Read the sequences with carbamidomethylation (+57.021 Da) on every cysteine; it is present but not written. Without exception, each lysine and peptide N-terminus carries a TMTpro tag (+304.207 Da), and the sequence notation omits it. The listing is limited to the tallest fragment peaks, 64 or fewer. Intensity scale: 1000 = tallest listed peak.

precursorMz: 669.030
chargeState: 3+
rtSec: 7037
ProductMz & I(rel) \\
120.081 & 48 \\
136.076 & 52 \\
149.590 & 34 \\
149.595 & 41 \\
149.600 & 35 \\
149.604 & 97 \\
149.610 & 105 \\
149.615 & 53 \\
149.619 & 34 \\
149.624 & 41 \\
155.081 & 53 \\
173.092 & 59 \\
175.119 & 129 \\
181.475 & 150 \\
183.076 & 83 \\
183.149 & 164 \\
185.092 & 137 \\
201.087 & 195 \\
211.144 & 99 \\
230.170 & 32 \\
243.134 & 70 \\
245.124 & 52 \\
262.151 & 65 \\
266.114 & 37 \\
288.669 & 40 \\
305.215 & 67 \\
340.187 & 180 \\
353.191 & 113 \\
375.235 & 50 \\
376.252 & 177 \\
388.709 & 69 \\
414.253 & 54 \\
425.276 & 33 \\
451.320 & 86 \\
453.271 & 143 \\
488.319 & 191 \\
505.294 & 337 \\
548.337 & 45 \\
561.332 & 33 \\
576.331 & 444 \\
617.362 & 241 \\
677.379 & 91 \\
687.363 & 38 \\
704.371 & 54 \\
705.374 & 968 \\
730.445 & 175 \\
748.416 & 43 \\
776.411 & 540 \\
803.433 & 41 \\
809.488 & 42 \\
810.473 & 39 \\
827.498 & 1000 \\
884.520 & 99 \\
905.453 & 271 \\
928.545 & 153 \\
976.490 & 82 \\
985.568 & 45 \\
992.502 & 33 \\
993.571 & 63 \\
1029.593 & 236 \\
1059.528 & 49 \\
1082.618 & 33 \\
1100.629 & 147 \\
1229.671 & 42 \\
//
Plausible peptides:
1. AEAEAEATTPIELISR | secure, 99%
Chemical formula: C80[13C]7H146N20[15N]2O31 | Theoretical neutral mass: 2004.0700 Da | Matched intensity: 81% | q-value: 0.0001 | Residues the ladder does not order: none
Peak labels: 175.119 y1 | 262.151 y2 | 375.235 y3 | 488.319 y4 | 617.362 y5 | 730.445 y6 | 827.498 y7 | 414.253 y7^2+ | 928.545 y8 | 1029.593 y9 | 1100.629 y10 | 1229.671 y11 | 376.252 b1 | 505.294 b2 | 576.331 b3 | 705.374 b4 | 776.411 b5 | 905.453 b6 | 976.490 b7 | 245.124 y2-17 | 809.488 y7-18 | 810.473 y7-17 | 1082.618 y10-18 | 687.363 b4-18 | 1059.528 b8-18 | 548.337 a3 | 677.379 a4 | 748.416 a5 | 155.081 internal AT-18 | 173.092 internal AT | 183.076 internal EA-18 | 183.149 internal PI-28 | 201.087 internal EA | 211.144 internal PI | 243.134 internal IE | 340.187 internal PIE | 453.271 internal PIEL | 305.215 tag ion

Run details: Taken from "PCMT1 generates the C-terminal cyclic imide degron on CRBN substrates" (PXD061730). Species in the dataset: Homo sapiens and Mus musculus. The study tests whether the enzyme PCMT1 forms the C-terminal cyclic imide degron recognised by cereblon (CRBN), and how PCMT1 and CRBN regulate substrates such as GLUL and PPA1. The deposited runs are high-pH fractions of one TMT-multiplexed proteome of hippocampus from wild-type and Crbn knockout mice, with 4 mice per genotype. Sample details: run type: fraction series; material: hippocampus; tmt channels: wild type and Crbn knockout mice (4 each); fraction: 14. Digestion of the proteins employed trypsin. Mass spectrometer: Orbitrap Eclipse. Fragmentation method: HCD.